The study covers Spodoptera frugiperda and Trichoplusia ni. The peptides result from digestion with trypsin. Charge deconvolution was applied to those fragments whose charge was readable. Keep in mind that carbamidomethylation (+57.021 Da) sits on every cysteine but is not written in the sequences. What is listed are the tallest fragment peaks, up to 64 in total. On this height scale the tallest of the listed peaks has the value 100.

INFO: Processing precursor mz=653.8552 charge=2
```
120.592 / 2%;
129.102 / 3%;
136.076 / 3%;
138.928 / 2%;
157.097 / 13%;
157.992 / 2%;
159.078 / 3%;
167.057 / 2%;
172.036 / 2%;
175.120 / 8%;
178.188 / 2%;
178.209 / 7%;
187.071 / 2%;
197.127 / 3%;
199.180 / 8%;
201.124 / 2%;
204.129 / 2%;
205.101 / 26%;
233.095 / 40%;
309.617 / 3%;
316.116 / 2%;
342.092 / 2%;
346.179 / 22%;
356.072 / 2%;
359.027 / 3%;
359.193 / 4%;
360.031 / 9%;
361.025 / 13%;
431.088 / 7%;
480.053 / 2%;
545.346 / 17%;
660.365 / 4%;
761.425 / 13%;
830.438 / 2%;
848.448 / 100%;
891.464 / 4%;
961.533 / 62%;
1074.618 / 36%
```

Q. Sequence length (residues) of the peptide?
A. A total of 12 residues.

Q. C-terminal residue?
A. R, that is, arginine.

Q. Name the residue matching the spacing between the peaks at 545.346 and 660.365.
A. The gap amounts to 115.019; the matching residue is asparagine (N) with deamidation at residue mass 115.027.

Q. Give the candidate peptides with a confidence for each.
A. TMLISTN(deam)GSIIR (very high, 99%)

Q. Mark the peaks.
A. y1 at 175.120, internal IS at 201.124, a2 at 205.101, b2 at 233.095, b3 at 346.179, y5 at 545.346, y6 at 660.365, y7 at 761.425, y8-H2O at 830.438, y8 at 848.448, y9 at 961.533, y10 at 1074.618

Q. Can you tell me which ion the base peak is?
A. Ion: y8. m/z: 848.448. Corresponds to the last 8 residues (STNGSIIR), charge 1+.

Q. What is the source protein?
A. WD repeat-containing protein 82 (LOC113501566, A0A7E5WCY0, Trichoplusia ni), residues 209 to 220.

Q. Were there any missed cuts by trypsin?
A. None were missed.

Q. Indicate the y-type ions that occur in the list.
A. y1, y5, y6, y7, y8, y9 and y10.